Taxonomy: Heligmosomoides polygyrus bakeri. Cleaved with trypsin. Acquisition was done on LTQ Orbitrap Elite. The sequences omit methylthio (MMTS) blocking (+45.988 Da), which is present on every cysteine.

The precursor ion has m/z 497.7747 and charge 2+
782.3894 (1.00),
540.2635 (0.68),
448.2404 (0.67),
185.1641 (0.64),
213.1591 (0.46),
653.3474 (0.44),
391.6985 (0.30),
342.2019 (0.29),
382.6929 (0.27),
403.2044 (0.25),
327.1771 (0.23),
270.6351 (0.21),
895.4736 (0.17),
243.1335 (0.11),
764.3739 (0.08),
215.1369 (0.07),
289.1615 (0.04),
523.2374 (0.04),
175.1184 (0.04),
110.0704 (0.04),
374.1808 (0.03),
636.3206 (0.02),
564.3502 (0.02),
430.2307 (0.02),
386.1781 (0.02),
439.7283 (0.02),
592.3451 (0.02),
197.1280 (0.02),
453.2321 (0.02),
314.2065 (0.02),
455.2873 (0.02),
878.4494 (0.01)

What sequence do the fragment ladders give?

The precursor has m/z 497.7747 and charge 2+, which gives a neutral mass of 993.535 Da.

The y series goes from the C-terminus, and its starting value is water plus a proton (19.018):
y1 175.1184: +156.1006 = R
y2 289.1615: +114.0431 = N
y3 403.2044: +114.0429 = N
y4 540.2635: +137.0591 = H
y5 653.3474: +113.0839 = L/I
y6 782.3894: +129.0420 = E
y7 895.4736: +113.0842 = L/I
Step from the last y ion to MH+: 99.07 = V

b-ion ladder, read starting at the N-terminus, from a single proton (1.007):
b2 213.1591: +212.1518 = a gap consistent with L/I + V
b3 342.2019: +129.0428 = E
b4 455.2873: +113.0854 = L/I
b5 592.3451: +137.0578 = H
The whole peptide (MH+ - H2O) lies 384.19 above the last b ion, matching an open gap

It matches VLEIHNNR, which is 993.536 Da by calculation. These steps cannot tell L from I.

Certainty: very strong, 99%
Peaks accounted for: y1 at 175.12, y2 at 289.16, y3 at 403.20, y4 at 540.26, y4(2+) at 270.64, y5 at 653.35, y5(2+) at 327.18, y6 at 782.39, y6(2+) at 391.70, y7 at 895.47, y7(2+) at 448.24, b2 at 213.16, b3 at 342.20, b4 at 455.29, b5 at 592.35, y3-NH3 at 386.18, y4-NH3 at 523.24, y5-NH3 at 636.32, y6-H2O at 764.37, y6-H2O(2+) at 382.69, y7-NH3 at 878.45, y7-NH3(2+) at 439.73, a2 at 185.16, a3 at 314.21, a5 at 564.35, int(LE-CO) at 215.14, int(LE) at 243.13, imm. H at 110.07